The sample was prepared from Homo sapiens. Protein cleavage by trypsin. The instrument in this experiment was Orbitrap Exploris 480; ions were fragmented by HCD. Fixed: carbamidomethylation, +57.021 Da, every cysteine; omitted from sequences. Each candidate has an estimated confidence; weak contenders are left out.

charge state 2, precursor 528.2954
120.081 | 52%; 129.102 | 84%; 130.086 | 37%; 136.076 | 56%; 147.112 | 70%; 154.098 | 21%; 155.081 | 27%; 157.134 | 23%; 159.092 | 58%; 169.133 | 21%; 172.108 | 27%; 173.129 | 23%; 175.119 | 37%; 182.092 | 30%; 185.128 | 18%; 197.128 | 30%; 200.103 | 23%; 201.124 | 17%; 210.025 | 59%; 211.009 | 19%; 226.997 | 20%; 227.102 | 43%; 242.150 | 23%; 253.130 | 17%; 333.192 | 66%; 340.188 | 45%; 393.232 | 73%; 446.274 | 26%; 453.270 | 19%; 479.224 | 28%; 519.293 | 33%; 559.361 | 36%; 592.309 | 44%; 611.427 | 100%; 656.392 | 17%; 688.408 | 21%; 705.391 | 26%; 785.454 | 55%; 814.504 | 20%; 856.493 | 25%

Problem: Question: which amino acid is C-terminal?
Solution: Lysine [K].

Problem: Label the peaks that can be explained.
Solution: y1 147.112 | y2 333.192 | y3 446.274 | y4 559.361 | y5 688.408 | y6 785.454 | y6²⁺ 393.232 | y7 856.493 | b2 200.103 | y1-H2O 129.102 | y1-NH3 130.086 | b2-H2O 182.092 | b3-H2O 253.130 | b5-H2O 479.224 | b6-H2O 592.309 | b7-H2O 705.391 | a2 172.108 | p-H2O²⁺ 519.293 | int. PE 227.102 | int. PEI 340.188 | int. PEII 453.270 | imm W 159.092

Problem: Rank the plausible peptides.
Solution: QAAPEIIWK 99%

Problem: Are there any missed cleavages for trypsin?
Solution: No.

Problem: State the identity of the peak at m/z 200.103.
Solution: The signal at m/z 200.103 is annotated b2: the first 2 residues (QA), charge 1+.

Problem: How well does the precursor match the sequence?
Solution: With a calculated m/z of 528.2978, the error comes to -4.6 ppm.